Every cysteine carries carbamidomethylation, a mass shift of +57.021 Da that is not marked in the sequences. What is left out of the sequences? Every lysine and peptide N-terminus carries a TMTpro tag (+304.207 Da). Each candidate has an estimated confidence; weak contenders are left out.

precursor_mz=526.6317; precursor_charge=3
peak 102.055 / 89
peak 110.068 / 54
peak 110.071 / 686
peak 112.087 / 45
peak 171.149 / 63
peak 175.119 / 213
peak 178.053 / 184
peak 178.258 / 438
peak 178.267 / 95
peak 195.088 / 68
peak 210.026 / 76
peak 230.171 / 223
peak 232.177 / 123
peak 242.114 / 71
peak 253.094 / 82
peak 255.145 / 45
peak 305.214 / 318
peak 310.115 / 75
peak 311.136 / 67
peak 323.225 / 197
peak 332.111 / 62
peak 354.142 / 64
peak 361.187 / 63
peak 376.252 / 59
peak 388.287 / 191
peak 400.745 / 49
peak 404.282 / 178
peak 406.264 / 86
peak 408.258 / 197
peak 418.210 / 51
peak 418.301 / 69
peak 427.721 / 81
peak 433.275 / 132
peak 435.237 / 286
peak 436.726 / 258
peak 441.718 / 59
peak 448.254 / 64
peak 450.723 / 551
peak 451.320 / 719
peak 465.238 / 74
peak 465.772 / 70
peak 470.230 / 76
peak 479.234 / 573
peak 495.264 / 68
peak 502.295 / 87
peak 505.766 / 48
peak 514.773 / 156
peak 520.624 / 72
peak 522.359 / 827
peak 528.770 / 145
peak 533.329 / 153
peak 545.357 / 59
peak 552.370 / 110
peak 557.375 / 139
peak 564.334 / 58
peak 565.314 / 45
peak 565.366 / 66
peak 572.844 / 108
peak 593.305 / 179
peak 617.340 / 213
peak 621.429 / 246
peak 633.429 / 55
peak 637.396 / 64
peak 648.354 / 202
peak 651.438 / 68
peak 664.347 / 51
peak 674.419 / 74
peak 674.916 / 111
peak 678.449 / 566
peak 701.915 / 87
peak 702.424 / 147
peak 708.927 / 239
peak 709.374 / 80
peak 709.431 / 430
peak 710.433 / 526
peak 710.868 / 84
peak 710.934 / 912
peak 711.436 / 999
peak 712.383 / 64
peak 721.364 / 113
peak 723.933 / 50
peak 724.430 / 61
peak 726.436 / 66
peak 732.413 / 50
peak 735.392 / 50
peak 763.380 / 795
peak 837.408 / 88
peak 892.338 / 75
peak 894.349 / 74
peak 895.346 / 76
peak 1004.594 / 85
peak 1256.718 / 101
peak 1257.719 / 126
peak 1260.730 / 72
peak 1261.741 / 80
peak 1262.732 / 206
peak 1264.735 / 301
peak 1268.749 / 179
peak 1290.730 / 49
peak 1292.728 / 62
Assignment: VEN[Deamidated]DHGVAK
Reliability: secure, 99%
Mods: deamidation on N3
Molecular formula: C56[13C]14H114N14[15N]4O22
Backbone bonds with an ion: 8 of 8
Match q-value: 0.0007
Observed mass: 1576.873 Da
Stretches of unproven order: none
Peak annotations: 102.055 -> immonium E | 110.071 -> immonium H | 305.214 -> cleaved tag | 310.115 -> int DHG | 404.282 -> b1 | 408.258 -> y5(2+) | 441.718 -> b5-H2O(2+) | 450.723 -> b5(2+) | 451.320 -> y1 | 465.772 -> y6(2+) | 470.230 -> b6-H2O(2+) | 479.234 -> b6(2+) | 514.773 -> y7-NH3(2+) | 520.624 -> p-H2O(3+) | 522.359 -> y2 | 528.770 -> b7(2+) | 533.329 -> b2 | 621.429 -> y3 | 648.354 -> b3 | 678.449 -> y4 | 763.380 -> b4

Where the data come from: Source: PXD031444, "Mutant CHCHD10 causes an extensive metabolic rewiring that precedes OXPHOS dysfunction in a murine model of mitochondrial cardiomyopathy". The sample originates from Mus musculus. Heart tissue was minced, homogenized and lysed in 9 M urea, 50 mM Tris pH 8 with phosphatase and protease inhibitors. LC-MS/MS was run on an Orbitrap Fusion Lumos. The sample: material: heart. Proteolysis: trypsin. The instrument in this experiment was Orbitrap Fusion Lumos; ions were fragmented by HCD.